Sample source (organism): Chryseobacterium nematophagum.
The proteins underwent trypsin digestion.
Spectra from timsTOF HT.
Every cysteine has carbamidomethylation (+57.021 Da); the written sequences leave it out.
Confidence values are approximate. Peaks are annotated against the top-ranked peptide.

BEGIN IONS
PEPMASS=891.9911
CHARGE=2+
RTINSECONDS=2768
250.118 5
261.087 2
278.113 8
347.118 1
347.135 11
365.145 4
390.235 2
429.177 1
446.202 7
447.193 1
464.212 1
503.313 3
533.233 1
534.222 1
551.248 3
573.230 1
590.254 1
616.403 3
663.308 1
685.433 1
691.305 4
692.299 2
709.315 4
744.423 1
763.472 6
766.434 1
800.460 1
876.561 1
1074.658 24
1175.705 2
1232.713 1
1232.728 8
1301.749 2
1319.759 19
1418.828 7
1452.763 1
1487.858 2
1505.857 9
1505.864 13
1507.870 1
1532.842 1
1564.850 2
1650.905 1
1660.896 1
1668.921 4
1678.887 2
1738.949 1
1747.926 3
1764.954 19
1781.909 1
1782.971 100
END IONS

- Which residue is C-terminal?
  Lysine, K.

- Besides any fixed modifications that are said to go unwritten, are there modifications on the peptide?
  No reportable modification.

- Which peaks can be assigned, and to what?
  250.12	a2
261.09	b2-17
278.11	b2
347.14	b3-18
365.15	b3
390.24	y3
446.20	b4-18
464.21	b4
533.23	b5-18
534.22	b5-17
551.25	b5
590.25	b6-18
616.40	y5
685.43	int PTIFLL
691.31	b7-18
709.32	b7
744.42	y14-18^2
763.47	y6
876.56	y7
1074.66	y9
1175.71	y10
1232.73	y11
1301.75	y12-18
1319.76	y12
1418.83	y13
1487.86	y14-18
1505.86	y14
1650.91	y15-18
1668.92	y15
1782.97	p

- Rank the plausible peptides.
  NYSVSGTPTIFLLDKK (99%)

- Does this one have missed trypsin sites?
  Uncut after K15; total 1.